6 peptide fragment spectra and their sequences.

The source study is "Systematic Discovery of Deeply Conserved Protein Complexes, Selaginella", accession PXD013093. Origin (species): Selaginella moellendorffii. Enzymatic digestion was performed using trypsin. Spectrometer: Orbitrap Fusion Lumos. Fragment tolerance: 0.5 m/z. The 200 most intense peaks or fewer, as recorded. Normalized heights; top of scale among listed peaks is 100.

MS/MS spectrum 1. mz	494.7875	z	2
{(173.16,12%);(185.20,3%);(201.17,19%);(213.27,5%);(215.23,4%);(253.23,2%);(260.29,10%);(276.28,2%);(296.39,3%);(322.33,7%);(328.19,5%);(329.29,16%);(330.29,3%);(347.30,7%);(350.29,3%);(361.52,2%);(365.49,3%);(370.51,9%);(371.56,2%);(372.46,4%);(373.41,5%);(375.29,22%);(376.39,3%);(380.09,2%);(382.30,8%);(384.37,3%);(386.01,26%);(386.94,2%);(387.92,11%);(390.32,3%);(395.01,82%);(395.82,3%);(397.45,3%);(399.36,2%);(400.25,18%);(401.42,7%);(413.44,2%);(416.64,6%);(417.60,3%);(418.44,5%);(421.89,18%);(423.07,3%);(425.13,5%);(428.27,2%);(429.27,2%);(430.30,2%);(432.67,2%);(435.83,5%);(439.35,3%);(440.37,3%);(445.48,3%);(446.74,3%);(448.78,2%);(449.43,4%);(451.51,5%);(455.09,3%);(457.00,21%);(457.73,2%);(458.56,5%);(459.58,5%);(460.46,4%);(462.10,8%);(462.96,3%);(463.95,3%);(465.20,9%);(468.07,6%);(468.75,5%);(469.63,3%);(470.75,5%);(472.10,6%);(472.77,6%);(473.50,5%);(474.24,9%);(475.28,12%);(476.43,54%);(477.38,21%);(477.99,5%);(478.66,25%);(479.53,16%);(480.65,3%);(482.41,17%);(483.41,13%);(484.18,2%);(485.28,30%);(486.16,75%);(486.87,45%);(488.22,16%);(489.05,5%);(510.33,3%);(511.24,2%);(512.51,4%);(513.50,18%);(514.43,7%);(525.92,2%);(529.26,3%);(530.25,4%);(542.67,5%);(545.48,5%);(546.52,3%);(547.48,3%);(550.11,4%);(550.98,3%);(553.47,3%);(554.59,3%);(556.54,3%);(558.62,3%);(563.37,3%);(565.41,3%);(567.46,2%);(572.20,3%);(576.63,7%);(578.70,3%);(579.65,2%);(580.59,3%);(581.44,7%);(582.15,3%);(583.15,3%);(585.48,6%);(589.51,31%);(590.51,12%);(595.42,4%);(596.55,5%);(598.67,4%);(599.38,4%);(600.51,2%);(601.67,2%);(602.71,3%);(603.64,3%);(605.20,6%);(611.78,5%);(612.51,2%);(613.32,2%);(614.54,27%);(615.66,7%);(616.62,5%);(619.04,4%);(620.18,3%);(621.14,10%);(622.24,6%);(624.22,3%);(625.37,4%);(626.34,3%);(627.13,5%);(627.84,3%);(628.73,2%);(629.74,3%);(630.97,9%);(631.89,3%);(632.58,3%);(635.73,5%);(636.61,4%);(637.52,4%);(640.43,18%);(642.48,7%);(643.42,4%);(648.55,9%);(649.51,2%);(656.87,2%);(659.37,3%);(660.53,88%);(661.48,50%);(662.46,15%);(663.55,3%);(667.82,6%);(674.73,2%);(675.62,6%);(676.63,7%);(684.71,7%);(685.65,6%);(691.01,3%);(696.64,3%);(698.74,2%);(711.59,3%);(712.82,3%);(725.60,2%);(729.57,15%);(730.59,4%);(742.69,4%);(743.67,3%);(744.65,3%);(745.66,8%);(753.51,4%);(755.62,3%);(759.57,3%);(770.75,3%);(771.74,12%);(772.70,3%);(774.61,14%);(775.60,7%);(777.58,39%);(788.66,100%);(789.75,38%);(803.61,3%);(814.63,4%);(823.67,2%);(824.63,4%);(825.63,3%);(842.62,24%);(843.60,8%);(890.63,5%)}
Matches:
1. SLQAITDIK	confident, 99%
Order taken from the database: S1-L2
Identified fragments:
m/z 788.66: y7
m/z 660.53: y6
m/z 395.01: y7²⁺
m/z 486.16: precursor-H2O²⁺
m/z 476.43: y4
m/z 661.48: y6 isotope
m/z 789.75: y7 isotope
m/z 589.51: y5
m/z 614.54: b6
m/z 842.62: b8
m/z 375.29: y3
m/z 477.38: y4 isotope
m/z 201.17: b2
m/z 400.25: b4
m/z 513.50: b5
m/z 329.29: b3
m/z 729.57: b7
m/z 173.16: a2
m/z 590.51: y5 isotope
m/z 260.29: y2
m/z 382.30: b4-H2O
m/z 843.60: b8 isotope
m/z 514.43: b5 isotope
m/z 615.66: b6 isotope
m/z 401.42: b4 isotope
m/z 730.59: b7 isotope
m/z 376.39: y3 isotope

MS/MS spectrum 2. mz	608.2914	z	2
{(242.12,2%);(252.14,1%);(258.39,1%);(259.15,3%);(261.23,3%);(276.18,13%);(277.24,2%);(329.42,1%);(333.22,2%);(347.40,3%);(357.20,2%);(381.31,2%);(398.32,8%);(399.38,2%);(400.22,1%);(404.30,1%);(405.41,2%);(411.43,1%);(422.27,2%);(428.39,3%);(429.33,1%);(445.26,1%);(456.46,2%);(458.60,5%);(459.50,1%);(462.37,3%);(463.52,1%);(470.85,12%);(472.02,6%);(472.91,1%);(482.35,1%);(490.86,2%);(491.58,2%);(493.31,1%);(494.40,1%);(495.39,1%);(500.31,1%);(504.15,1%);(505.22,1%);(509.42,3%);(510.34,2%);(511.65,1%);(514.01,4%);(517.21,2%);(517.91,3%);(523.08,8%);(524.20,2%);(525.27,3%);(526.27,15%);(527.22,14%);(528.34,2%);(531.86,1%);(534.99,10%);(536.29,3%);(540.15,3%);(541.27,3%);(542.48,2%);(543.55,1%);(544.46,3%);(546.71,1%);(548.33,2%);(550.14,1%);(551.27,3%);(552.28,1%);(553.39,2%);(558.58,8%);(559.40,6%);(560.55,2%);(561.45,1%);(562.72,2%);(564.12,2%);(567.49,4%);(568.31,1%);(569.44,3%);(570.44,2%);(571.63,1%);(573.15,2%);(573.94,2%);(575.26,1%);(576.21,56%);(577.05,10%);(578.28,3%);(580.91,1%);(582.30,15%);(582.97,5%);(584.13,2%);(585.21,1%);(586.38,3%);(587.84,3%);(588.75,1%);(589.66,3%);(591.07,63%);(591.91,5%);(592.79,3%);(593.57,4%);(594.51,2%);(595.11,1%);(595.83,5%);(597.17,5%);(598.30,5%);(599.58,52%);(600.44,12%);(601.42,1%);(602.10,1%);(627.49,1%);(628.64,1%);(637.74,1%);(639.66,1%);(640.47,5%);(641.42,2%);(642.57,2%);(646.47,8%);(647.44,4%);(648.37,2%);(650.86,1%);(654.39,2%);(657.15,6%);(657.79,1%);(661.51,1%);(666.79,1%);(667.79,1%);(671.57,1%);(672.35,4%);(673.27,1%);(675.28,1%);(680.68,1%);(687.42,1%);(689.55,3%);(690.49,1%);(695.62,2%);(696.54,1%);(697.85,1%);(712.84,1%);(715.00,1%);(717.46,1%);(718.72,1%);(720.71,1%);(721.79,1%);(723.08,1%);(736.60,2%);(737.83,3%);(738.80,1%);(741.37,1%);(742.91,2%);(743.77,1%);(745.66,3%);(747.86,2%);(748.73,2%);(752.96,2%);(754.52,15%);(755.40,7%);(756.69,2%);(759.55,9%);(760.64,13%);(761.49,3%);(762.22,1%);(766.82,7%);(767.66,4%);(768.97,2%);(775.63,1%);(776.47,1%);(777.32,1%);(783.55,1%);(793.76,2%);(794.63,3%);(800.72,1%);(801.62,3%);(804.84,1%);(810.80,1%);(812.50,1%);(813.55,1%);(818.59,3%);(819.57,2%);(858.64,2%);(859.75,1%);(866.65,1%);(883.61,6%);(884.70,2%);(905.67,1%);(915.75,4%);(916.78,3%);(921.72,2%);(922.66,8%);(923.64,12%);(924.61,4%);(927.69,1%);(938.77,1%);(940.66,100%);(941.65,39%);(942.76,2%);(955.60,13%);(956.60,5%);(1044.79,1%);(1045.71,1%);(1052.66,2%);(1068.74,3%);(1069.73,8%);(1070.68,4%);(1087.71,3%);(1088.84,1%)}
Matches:
1. FQGENLEHNK	confident, 99%
Order taken from the database: N9-K10
Identified fragments:
m/z 940.66: y8
m/z 576.21: b5
m/z 599.58: precursor-H2O²⁺
m/z 941.65: y8 isotope
m/z 754.52: y6
m/z 955.60: b8
m/z 276.18: b2
m/z 470.85: y8²⁺
m/z 923.64: y8-NH3
m/z 534.99: y9²⁺
m/z 577.05: b5 isotope
m/z 922.66: y8-H2O
m/z 398.32: y3
m/z 755.40: y6 isotope
m/z 883.61: y7
m/z 956.60: b8 isotope
m/z 640.47: y5
m/z 924.61: y8-NH3 isotope
m/z 689.55: b6
m/z 261.23: y2
m/z 259.15: b2-NH3
m/z 818.59: b7
m/z 462.37: b4
m/z 884.70: y7 isotope
m/z 399.38: y3 isotope
m/z 819.57: b7 isotope
m/z 641.42: y5 isotope
m/z 690.49: b6 isotope
m/z 463.52: b4 isotope

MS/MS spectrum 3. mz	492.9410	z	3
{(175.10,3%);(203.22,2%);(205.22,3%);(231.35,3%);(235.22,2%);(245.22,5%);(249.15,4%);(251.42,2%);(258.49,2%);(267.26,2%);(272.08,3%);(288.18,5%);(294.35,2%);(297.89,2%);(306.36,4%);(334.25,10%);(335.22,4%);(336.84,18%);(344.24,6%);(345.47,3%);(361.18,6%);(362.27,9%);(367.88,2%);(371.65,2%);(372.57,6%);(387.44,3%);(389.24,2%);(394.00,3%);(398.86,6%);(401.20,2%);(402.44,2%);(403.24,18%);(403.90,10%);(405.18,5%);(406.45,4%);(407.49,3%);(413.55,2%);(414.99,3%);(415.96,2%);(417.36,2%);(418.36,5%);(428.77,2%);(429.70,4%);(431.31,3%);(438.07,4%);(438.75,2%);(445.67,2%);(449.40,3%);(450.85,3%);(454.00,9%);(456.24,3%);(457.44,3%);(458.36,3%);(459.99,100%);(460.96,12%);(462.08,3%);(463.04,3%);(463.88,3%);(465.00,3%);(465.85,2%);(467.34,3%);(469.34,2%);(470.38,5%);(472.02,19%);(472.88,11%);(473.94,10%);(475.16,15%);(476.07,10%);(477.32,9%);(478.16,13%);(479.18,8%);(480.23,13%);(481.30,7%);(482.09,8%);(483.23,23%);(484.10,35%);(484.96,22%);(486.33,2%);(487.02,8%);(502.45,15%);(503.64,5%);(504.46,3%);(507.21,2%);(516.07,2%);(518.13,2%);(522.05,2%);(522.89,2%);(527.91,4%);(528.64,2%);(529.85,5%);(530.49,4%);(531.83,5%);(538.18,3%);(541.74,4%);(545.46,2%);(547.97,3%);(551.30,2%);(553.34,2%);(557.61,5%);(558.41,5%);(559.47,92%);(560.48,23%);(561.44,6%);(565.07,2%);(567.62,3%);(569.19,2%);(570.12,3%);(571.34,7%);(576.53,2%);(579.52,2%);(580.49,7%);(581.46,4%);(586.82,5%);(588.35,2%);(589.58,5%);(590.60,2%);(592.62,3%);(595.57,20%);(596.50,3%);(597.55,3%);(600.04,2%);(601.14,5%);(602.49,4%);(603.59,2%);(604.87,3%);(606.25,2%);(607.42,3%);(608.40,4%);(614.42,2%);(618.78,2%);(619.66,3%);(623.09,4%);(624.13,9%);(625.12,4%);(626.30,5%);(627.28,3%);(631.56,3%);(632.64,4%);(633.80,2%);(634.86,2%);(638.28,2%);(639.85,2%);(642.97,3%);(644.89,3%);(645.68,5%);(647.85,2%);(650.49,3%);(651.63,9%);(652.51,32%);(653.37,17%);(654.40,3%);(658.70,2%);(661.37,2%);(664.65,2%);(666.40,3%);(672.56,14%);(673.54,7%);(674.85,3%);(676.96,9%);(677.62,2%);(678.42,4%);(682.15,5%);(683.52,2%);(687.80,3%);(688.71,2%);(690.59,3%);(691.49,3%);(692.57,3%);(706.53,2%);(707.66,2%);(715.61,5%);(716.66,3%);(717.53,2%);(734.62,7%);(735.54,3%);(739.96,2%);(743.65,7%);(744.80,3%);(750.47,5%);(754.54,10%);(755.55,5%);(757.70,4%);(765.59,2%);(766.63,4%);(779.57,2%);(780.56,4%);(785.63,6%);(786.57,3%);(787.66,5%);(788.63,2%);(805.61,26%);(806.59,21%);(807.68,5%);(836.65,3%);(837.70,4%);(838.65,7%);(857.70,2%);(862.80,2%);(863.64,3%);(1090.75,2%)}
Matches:
1. TSVPSVYAIGDVIR	confident, 99%
Order taken from the database: T1-V6, V12-R14
Identified fragments:
m/z 459.99: b9²⁺
m/z 559.47: y5
m/z 805.61: b8
m/z 560.48: y5 isotope
m/z 595.57: y11²⁺ or b12²⁺
m/z 336.84: y6²⁺
m/z 403.24: b8²⁺
m/z 502.45: y4
m/z 672.56: y6
m/z 454.00: y8²⁺
m/z 673.54: y6 isotope
m/z 743.65: y7
m/z 387.44: y3
m/z 744.80: y7 isotope
m/z 1090.75: b11

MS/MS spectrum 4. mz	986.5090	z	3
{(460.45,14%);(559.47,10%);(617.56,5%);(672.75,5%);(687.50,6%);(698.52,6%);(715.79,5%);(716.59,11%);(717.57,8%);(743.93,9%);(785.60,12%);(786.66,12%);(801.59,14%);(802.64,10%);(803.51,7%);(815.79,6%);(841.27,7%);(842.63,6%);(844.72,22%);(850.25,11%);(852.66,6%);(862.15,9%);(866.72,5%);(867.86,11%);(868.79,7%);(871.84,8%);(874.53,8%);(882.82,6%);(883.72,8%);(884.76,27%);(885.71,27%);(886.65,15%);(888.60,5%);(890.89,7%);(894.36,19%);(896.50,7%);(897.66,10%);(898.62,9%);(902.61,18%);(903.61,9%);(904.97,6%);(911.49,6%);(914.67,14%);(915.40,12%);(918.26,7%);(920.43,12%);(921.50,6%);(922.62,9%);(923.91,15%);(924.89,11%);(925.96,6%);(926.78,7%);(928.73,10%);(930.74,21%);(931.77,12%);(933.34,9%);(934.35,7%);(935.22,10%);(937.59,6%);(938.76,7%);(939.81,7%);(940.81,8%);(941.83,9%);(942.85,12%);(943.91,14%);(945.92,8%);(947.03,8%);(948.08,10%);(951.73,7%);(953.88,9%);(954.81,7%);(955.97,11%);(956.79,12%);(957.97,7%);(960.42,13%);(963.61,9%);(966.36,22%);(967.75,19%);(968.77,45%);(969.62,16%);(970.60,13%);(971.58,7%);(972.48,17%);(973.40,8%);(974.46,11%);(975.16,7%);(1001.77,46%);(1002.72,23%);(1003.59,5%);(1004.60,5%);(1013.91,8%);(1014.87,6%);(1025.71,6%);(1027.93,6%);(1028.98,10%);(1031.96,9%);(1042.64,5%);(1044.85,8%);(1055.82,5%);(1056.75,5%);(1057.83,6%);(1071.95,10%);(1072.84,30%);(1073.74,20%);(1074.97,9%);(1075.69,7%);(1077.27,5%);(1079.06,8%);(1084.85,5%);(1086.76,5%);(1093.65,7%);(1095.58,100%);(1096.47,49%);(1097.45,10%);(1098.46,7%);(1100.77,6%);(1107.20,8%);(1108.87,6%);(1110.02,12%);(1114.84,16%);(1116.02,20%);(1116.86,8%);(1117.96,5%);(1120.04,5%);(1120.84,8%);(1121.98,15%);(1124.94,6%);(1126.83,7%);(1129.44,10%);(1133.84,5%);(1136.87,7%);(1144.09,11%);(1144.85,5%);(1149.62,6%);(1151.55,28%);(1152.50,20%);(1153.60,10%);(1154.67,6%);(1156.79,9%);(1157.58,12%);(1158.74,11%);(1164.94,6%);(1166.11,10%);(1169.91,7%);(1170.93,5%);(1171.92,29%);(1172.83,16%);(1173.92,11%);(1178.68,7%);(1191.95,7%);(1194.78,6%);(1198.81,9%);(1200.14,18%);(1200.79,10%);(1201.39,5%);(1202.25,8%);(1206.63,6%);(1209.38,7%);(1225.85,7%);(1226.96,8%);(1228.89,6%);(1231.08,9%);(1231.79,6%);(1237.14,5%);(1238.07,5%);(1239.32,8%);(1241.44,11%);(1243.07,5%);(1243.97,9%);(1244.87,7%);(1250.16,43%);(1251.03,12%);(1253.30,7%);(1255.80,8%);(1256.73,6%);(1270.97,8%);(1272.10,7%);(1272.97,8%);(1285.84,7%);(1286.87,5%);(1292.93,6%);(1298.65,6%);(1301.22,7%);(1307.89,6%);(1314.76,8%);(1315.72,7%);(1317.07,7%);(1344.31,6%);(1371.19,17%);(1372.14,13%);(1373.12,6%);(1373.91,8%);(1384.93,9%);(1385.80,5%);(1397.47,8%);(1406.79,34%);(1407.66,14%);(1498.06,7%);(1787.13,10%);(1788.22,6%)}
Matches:
1. VTSEEAVSVVLEEDEAVVAAEELVELAK	fairly confident, 90%
Order taken from the database: V1-A6, S8-V9, V10-L11, E12-A16, E22-L23, E25-K28
Identified fragments:
m/z 1001.77: y9
m/z 1072.84: y10
m/z 1171.92: y11
m/z 1002.72: y9 isotope
m/z 844.72: b16²⁺
m/z 930.74: y8
m/z 1073.74: y10 isotope
m/z 894.36: b17²⁺
m/z 902.61: b9
m/z 1172.83: y11 isotope
m/z 1114.84: b11
m/z 1121.98: y21²⁺
m/z 801.59: y7
m/z 460.45: y4
m/z 943.91: b18²⁺
m/z 785.60: b8-H2O
m/z 931.77: y8 isotope
m/z 716.59: b7
m/z 1028.98: y19²⁺
m/z 1787.13: b17
m/z 559.47: y5
m/z 922.62: y17²⁺
m/z 903.61: b9 isotope
m/z 1270.97: y12
m/z 1272.10: y12 isotope
m/z 1225.85: b12-H2O
m/z 698.52: b7-H2O
m/z 1788.22: b17 isotope
m/z 617.56: b6
m/z 1055.82: y10-NH3

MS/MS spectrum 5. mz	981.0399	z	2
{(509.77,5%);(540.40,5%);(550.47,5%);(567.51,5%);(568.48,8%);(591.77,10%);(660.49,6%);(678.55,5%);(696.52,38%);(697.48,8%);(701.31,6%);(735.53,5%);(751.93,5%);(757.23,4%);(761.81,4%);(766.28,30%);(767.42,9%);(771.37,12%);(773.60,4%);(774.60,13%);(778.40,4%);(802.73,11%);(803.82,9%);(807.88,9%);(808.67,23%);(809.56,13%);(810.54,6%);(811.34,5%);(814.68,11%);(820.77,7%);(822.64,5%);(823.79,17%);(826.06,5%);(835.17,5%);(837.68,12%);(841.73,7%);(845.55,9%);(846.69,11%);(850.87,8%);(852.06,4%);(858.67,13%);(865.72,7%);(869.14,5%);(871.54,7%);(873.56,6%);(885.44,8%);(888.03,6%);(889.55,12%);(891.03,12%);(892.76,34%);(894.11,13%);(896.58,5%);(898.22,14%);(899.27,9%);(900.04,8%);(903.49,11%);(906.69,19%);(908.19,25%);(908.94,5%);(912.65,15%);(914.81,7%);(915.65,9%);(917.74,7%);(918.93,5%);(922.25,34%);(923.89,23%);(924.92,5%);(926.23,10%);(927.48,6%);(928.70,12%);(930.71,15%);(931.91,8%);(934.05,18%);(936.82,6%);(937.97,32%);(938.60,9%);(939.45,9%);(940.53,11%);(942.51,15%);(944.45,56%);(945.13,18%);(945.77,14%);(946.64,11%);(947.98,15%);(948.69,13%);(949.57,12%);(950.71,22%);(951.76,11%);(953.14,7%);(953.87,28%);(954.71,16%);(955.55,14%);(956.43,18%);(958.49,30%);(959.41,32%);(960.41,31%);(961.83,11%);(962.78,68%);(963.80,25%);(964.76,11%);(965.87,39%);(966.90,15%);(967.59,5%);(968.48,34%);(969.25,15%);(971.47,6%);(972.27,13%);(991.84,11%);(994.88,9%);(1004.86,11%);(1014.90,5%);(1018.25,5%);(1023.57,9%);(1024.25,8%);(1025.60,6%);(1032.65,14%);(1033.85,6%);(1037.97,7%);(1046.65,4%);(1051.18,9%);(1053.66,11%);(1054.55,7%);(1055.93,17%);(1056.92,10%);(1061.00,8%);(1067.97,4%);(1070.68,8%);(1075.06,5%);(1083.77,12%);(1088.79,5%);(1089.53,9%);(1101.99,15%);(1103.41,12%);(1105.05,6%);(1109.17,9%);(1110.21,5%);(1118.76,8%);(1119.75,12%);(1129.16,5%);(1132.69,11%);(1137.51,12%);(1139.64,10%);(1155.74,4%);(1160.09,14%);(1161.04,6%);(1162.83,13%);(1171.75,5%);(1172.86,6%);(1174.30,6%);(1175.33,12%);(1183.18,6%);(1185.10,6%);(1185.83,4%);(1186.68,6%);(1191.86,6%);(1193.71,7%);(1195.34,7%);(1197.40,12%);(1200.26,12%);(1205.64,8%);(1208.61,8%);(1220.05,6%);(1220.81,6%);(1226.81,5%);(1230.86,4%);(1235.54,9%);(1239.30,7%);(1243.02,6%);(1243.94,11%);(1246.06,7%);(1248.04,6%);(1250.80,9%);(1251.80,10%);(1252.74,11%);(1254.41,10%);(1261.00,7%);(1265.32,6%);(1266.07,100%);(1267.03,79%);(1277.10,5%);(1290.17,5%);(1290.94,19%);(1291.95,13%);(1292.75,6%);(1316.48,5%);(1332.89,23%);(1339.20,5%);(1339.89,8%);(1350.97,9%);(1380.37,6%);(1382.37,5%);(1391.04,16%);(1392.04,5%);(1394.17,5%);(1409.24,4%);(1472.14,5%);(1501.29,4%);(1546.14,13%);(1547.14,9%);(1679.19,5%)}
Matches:
1. SLDDHKPLPGVTVADIGVK	fairly confident, 95%
Order taken from the database: L2-D3, P7-L8, G10-V11, T12-K19
Identified fragments:
m/z 1266.07: y13
m/z 1267.03: y13 isotope
m/z 696.52: b6
m/z 937.97: y18²⁺
m/z 958.49: y10
m/z 766.28: y15²⁺
m/z 906.69: b8
m/z 1055.93: y11
m/z 823.79: y16²⁺
m/z 972.27: precursor-H2O²⁺
m/z 889.55: b8-NH3
m/z 802.73: y8
m/z 1056.92: y11 isotope
m/z 568.48: b5
m/z 697.48: b6 isotope
m/z 540.40: a5
m/z 550.47: b5-H2O
m/z 678.55: b6-H2O

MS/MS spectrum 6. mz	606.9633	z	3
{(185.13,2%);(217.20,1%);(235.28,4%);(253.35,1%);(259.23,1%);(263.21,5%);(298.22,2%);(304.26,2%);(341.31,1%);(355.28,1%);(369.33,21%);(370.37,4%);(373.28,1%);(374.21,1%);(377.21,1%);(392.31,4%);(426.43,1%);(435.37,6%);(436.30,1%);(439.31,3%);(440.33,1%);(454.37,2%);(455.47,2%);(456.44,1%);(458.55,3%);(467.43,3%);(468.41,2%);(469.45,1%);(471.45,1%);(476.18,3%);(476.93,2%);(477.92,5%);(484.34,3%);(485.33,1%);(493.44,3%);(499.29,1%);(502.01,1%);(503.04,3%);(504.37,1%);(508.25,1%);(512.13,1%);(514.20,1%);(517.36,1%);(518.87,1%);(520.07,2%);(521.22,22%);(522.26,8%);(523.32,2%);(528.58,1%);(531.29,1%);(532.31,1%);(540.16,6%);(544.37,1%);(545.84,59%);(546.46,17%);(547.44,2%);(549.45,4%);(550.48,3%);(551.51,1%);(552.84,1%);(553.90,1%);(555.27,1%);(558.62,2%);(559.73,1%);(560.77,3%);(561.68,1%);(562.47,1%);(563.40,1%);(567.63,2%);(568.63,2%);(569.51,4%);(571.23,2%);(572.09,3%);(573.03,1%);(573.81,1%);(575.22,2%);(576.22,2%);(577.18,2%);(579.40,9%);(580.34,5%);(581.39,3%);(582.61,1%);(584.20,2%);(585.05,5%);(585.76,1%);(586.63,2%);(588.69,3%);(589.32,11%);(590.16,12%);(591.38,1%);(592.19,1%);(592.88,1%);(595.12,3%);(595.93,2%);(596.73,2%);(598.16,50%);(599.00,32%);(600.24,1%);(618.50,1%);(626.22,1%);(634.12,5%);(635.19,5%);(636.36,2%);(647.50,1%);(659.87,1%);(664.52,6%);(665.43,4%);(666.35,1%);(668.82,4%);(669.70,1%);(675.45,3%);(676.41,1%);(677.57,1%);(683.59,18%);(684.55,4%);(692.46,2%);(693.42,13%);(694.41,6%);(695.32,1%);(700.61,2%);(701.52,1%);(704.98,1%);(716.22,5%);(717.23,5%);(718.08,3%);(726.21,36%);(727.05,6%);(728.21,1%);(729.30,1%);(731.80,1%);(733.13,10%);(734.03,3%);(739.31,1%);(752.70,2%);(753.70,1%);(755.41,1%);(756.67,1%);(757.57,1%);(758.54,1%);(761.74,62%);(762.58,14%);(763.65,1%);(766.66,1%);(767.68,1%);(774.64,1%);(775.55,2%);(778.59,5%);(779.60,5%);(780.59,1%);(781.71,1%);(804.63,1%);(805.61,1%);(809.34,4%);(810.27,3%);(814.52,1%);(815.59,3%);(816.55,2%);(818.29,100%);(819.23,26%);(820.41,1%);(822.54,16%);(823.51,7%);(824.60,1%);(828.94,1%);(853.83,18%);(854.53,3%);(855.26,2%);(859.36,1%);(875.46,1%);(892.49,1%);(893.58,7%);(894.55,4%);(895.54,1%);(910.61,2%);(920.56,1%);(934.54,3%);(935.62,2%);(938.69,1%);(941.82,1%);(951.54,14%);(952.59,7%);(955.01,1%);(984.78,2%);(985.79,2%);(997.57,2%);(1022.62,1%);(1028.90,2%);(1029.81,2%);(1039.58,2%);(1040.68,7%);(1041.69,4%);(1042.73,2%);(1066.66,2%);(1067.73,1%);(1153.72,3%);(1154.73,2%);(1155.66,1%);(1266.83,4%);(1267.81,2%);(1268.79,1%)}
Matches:
1. IALGVNNHGQDTDDPPR	confident, 99%
Order taken from the database: N6-D14
Identified fragments:
m/z 818.29: y15²⁺
m/z 761.74: y14²⁺
m/z 545.84: y15³⁺
m/z 726.21: b14²⁺
m/z 369.33: y3
m/z 683.59: y12²⁺
m/z 853.83: y16²⁺
m/z 822.54: b16²⁺
m/z 733.13: y13²⁺
m/z 370.37: y3 isotope